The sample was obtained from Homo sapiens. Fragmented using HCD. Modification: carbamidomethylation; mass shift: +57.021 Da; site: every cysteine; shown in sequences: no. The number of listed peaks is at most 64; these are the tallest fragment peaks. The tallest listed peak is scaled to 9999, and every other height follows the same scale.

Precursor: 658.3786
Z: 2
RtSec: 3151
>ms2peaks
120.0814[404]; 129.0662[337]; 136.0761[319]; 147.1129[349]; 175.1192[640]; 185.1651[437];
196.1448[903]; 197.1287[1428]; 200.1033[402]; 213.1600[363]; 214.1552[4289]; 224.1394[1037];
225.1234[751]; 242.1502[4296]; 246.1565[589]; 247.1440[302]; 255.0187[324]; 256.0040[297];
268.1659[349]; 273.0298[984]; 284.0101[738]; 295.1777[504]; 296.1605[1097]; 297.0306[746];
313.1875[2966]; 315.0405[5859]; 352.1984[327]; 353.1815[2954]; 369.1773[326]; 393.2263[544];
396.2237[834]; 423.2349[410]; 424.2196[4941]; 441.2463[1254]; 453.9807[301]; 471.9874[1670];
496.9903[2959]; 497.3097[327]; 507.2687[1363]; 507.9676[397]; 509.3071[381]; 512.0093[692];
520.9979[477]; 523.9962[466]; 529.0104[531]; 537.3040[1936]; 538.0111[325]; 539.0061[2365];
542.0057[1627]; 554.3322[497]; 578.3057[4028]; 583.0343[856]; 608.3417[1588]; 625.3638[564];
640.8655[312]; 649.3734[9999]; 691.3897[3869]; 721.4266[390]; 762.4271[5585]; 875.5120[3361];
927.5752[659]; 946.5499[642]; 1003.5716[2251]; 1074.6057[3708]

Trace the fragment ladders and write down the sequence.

Precursor neutral mass is 1314.743 Da (m/z 658.3786, charge state 2+).

The y series is read from the C-terminus and starts from water plus a proton (19.018):
y1 175.1192: +156.1014 = R
y2 246.1565: +71.0373 = A
y3 393.2263: +147.0698 = F
y4 507.2687: +114.0424 = N
y5 578.3057: +71.0370 = A
y6 691.3897: +113.0840 = L/I
y7 762.4271: +71.0374 = A
y8 875.5120: +113.0849 = L/I
y9 946.5499: +71.0379 = A
y10 1003.5716: +57.0217 = G
y11 1074.6057: +71.0341 = A
Gap from the last y ion to MH+: 241.14 = a gap that could be L/I + Q

b-ion series, N-terminus onward, starting at 1.007 (a proton):
b2 242.1502: +241.1429 = a gap that could be L/I + Q
b3 313.1875: +71.0373 = A
b? 441.2463: +128.0588 = a gap that could be Q, or A + G
b? 554.3322: +113.0859 = L/I
b? 625.3638: +71.0316 = A

What the steps support is {241.1429}AGALALANFAR; they leave the rest open. L is written for L/I.

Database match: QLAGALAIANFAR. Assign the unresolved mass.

Gap 241.1429 -> QL (241.143)
Peptide mass: 1314.741 Da (calculated).

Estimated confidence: very high, 99%
Labelled peaks:
y1: 175.12
y2: 246.16
y3: 393.23
y4: 507.27
y5: 578.31
y6: 691.39
y7: 762.43
y8: 875.51
y9: 946.55
y10: 1003.57
y11: 1074.61
b2: 242.15
b3: 313.19
b5: 441.25
b6: 554.33
b7: 625.36
b2-H2O: 224.14
b2-NH3: 225.12
b3-H2O: 295.18
b3-NH3: 296.16
b4-H2O: 352.20
b4-NH3: 353.18
b5-H2O: 423.23
b5-NH3: 424.22
b6-NH3: 537.30
b7-NH3: 608.34
b8-NH3: 721.43
a2: 214.16
precursor-H2O^2: 649.37
int. AG: 129.07
int. AGA: 200.10
immonium F: 120.08